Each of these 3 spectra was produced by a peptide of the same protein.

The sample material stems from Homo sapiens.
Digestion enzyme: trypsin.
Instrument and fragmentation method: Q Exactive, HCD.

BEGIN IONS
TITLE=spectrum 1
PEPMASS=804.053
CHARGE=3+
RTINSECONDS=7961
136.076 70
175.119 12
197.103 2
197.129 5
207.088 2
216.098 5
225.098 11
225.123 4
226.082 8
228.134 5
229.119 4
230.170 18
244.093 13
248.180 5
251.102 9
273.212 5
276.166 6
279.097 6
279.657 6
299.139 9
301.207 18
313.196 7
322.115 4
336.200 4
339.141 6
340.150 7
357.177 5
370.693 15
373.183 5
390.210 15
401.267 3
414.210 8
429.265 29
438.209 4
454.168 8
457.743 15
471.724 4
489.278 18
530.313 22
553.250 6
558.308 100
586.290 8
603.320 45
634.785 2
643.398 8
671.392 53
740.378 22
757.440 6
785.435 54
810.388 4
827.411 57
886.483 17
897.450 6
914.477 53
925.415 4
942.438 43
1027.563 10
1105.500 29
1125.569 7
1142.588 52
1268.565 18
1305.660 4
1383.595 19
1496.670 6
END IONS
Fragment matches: 175.119 -> y1; 276.166 -> y2; 390.210 -> y3; 489.278 -> y4; 603.320 -> y5; 740.378 -> y6; 370.693 -> y6^2+; 827.411 -> y7; 414.210 -> y7^2+; 942.438 -> y8; 471.724 -> y8^2+; 1105.500 -> y9; 553.250 -> y9^2+; 1268.565 -> y10; 634.785 -> y10^2+; 1383.595 -> y11; 1496.670 -> y12; 301.207 -> b1; 429.265 -> b2; 558.308 -> b3; 671.392 -> b4; 785.435 -> b5; 914.477 -> b6; 1027.563 -> b7; 1142.588 -> b8; 1305.660 -> b9; 373.183 -> y3-17; 586.290 -> y5-17; 810.388 -> y7-17; 925.415 -> y8-17; 897.450 -> b6-17; 1125.569 -> b8-17; 273.212 -> a1; 401.267 -> a2; 530.313 -> a3; 643.398 -> a4; 757.440 -> a5; 886.483 -> a6; 197.103 -> internal SH-28; 207.088 -> internal SH-18; 216.098 -> internal NT; 225.098 -> internal SH; 226.082 -> internal NE-18; 228.134 -> internal LN; 229.119 -> internal LD; 244.093 -> internal NE; 251.102 -> internal DY-28; 279.097 -> internal DY; 339.141 -> internal SHN; 357.177 -> internal ELN; 438.209 -> internal SHNV; 454.168 -> internal DSHN; 136.076 -> imm(Y); 230.170 -> cleaved tag
Matches:
- [TMT6plex]-AQELNELDYYDSHNVNTR: 99%

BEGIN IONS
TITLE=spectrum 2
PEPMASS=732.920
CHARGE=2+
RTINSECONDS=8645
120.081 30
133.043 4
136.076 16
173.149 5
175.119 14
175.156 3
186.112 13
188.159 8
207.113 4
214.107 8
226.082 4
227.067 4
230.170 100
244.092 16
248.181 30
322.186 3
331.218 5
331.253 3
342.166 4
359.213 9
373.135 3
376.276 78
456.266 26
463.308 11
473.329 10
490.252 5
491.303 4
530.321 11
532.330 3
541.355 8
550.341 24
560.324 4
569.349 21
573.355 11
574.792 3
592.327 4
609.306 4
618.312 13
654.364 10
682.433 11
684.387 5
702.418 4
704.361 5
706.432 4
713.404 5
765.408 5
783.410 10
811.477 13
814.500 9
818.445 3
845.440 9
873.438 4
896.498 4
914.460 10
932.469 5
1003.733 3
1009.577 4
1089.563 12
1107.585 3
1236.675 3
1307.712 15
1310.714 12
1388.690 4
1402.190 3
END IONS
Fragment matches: 376.276 -> y1; 491.303 -> y2; 654.364 -> y3; 783.410 -> y4; 896.498 -> y5; 1009.577 -> y6; 456.266 -> b2; 569.349 -> b3; 682.433 -> b4; 811.477 -> b5; 1089.563 -> b7; 541.355 -> a3; 136.076 -> imm(Y); 230.170 -> cleaved tag
Matches:
- [TMT6plex]-PELIEYDK[TMT6plex]: 99%

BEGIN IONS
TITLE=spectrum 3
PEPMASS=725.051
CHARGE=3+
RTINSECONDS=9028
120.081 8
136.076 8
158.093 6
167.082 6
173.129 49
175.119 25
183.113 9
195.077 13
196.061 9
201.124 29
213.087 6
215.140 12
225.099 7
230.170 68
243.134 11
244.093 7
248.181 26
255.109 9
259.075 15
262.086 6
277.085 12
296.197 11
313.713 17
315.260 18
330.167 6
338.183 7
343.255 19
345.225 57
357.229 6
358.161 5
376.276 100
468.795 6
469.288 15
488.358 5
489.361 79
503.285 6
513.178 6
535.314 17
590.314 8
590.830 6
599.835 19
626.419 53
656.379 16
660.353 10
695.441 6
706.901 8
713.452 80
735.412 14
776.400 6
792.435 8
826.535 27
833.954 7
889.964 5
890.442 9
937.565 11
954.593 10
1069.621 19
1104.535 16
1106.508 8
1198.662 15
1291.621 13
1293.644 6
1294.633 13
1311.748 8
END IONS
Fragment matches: 376.276 -> y1; 489.361 -> y2; 626.419 -> y3; 313.713 -> y3^2+; 713.452 -> y4; 357.229 -> y4^2+; 826.535 -> y5; 954.593 -> y6; 1069.621 -> y7; 535.314 -> y7^2+; 1198.662 -> y8; 599.835 -> y8^2+; 1311.748 -> y9; 656.379 -> y9^2+; 706.901 -> y10^2+; 735.412 -> y11^2+; 792.435 -> y12^2+; 201.124 -> b2; 1104.535 -> b10; 695.441 -> y4-18; 937.565 -> y6-17; 468.795 -> y6-18^2+; 469.288 -> y6-17^2+; 590.830 -> y8-18^2+; 183.113 -> b2-18; 296.197 -> b3-18; 890.442 -> b16-18^2+; 173.129 -> a2; 215.140 -> internal TL; 225.099 -> internal SH; 243.134 -> internal IE; 244.093 -> internal DQ; 259.075 -> internal EM[Oxidation]-18; 262.086 -> internal M[Oxidation]N; 277.085 -> internal EM[Oxidation]; 330.167 -> internal SIE; 338.183 -> internal LSH; 358.161 -> internal LED; 230.170 -> cleaved tag
Matches:
- ISIEM[Oxidation]NGTLEDQLSHLK[TMT6plex]: 99%

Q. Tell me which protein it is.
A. Alpha-actinin-4 (ACTN4, O43707).

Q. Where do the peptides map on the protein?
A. PELIEYDK (207-214), AQELNELDYYDSHNVNTR (477-494), ISIEMNGTLEDQLSHLK (675-691).

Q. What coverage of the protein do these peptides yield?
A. 43 of the 911 residues, or 5%.